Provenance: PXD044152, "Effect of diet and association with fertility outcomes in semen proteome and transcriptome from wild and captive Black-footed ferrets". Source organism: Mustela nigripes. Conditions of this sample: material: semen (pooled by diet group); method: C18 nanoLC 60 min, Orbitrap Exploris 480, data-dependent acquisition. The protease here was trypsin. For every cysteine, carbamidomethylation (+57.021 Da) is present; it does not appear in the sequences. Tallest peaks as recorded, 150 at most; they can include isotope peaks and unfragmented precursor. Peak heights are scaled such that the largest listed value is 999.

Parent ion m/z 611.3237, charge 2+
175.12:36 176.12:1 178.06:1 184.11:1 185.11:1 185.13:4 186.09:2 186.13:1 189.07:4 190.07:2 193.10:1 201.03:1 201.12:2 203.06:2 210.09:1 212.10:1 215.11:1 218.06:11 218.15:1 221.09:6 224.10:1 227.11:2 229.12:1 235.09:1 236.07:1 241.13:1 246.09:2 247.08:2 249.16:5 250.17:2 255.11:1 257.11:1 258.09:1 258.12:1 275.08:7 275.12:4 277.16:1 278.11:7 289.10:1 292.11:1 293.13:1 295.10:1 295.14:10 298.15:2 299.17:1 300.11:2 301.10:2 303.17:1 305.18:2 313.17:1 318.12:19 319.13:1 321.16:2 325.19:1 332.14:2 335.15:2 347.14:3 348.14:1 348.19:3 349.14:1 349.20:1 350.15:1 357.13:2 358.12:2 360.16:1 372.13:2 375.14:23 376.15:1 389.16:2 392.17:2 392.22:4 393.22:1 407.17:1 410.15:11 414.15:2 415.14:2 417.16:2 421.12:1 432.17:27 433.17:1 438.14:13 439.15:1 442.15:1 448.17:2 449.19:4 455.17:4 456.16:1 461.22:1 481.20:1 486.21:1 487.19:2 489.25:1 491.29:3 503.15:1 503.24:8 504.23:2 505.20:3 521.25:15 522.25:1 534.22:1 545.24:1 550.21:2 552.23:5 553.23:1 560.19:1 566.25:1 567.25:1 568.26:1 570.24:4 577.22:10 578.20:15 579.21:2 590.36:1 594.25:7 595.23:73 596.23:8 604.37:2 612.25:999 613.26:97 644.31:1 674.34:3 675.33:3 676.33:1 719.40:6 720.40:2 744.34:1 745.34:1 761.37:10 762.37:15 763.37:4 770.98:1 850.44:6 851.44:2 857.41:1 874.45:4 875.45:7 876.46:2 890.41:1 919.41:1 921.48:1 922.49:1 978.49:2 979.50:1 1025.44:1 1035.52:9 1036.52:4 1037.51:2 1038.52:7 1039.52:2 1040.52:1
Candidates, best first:
  ALYISGQWQR (confidence 90%)
Calculated mass: 1220.6302 Da
Mass error: +2.2 ppm
Explained intensity: 4%
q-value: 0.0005
Interpreted peaks:
- 175.12: y1
- 176.12: y1+i
- 185.13: b2
- 186.13: b2+i
- 348.19: b3
- 349.20: b3+i
- 489.25: y3
- 674.34: y5
- 744.34: y6-NH3
- 745.34: y6-NH3+i
- 761.37: y6
- 874.45: y7
Further peaks fit a co-eluting peptide: GMGGAMDLVSSAK/2 at m/z 612.29, with b2 189.07, y2 218.15, b3 246.09, y3 305.18, y5 491.29, y6 604.37, y7 719.40, y8 850.44, y9 921.48, y10 978.49, y11 1035.52